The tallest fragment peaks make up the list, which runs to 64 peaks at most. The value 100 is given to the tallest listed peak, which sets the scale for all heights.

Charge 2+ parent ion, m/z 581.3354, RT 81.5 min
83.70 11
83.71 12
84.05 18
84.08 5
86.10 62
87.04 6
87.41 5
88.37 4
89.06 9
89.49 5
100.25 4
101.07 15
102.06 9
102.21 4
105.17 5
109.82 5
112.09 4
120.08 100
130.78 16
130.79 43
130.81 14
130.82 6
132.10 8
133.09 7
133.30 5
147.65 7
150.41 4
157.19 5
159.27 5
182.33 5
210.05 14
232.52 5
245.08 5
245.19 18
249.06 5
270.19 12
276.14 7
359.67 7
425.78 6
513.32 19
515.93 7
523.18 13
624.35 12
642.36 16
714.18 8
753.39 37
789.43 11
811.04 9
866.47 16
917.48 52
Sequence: RIKDEFQLL (confidence 0.99)
Calculated mass: 1160.6554 Da; Cleavages seen: 6 of 8; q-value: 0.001; Protein match: TLE family member 5 (TLE5, Q08117); Location: 28-36; Taxon: Homo sapiens; Precursor neutral mass: 1160.656 Da; Order not shown by the fragments: R1-I2, K3-D4
Ions assigned: 84.05 immonium E-H2O; 84.08 immonium K-NH3; 86.10 immonium L/I; 101.07 immonium Q; 102.06 immonium E; 112.09 immonium R-NH3; 120.08 immonium F; 132.10 y(1); 245.08 internal DE; 245.19 y(2); 270.19 b(2); 276.14 internal FQ; 513.32 b(4); 624.35 b(5)-H2O; 642.36 b(5); 789.43 b(6); 917.48 b(7)

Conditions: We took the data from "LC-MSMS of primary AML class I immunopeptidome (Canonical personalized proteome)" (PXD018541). The sample under study is from Homo sapiens. Conditions of this sample: material: leukemic blasts; clinical group: acute myeloid leukemia; extract: MHC class I peptides. Protease treatment was omitted before the peptides were measured. Source instrument: Q Exactive HF.